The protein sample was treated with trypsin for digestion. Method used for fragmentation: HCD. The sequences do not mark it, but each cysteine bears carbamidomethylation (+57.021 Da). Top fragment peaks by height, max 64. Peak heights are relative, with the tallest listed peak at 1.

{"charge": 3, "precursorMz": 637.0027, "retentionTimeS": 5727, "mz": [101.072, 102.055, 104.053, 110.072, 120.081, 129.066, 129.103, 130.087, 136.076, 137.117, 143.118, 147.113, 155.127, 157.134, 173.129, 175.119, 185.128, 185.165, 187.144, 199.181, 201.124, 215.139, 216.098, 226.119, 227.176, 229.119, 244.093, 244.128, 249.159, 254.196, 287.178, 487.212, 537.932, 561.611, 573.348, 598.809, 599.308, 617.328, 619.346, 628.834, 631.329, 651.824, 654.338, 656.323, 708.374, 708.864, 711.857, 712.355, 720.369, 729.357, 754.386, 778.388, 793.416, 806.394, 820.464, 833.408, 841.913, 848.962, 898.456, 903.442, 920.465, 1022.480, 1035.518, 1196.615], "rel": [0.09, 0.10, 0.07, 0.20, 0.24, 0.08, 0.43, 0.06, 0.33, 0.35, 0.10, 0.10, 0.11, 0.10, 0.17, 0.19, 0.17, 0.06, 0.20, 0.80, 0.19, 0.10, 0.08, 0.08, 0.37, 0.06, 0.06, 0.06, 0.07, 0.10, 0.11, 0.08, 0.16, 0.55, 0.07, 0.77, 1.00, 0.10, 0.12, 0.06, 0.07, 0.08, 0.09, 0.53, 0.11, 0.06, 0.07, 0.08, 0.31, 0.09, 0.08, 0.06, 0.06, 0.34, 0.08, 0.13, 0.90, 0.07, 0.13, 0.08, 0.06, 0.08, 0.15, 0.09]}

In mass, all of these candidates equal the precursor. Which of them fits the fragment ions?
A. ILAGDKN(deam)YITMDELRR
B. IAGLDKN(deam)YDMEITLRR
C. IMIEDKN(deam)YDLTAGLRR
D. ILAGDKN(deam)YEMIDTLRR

Choice A, ILAGDKN(deam)YITMDELRR.

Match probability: 0.99
Assigned peaks:
175.119 y1
573.348 y4
287.178 y4^2
920.465 y7
1196.615 y9
598.809 y9^2
656.323 y10^2
720.369 y11^2
806.394 y13^2
537.932 y13^3
841.913 y14^2
561.611 y14^3
898.456 y15^2
599.308 y15^3
227.176 b2
903.442 y7-NH3
711.857 y11-NH3^2
833.408 y14-NH3^2
199.181 a2
631.329 p-NH3^3
101.072 internal-AG-CO
129.066 internal-AG
157.134 internal-LA-CO
185.128 internal-LA
187.144 internal-IT-CO
215.139 internal-IT
244.093 internal-AGD
244.128 internal-DK
102.055 immonium E
104.053 immonium M
136.076 immonium Y
712.355 y11-NH3^2 isotope